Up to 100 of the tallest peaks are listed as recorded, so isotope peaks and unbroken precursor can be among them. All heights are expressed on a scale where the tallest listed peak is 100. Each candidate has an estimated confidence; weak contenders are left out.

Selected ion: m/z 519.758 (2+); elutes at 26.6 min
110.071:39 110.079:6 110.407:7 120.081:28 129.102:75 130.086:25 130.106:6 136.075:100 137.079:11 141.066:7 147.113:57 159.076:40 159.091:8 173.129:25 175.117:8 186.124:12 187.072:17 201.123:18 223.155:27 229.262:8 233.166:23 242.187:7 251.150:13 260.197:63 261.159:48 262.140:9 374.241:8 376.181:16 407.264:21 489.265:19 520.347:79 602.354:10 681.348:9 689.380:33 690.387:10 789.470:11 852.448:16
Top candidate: DAYSLINDK (firm, 99%)
PTMs: none
Formula: C45H71N11O17
Explained intensity: 53%
Backbone bonds with an ion: 7 of 8
Order not fixed by the main ion series: D1-A2
Identified fragments:
136.075: imm Y
129.102: y1-H2O
147.113: y1
159.076: a2
689.380: y6
130.086: y1-NH3
173.129: int SL-CO
489.265: y4
201.123: int SL
187.072: b2
376.181: y3
852.448: y7
137.079: imm Y 13C
690.387: y6 13C
602.354: y5
262.140: y2
130.106: y1-H2O 13C

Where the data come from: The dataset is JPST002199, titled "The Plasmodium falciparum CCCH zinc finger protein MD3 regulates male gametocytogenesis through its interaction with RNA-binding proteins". Sample conditions: organism: Plasmodium falciparum. For digestion, trypsin was used. The spectra were recorded with HCD fragmentation.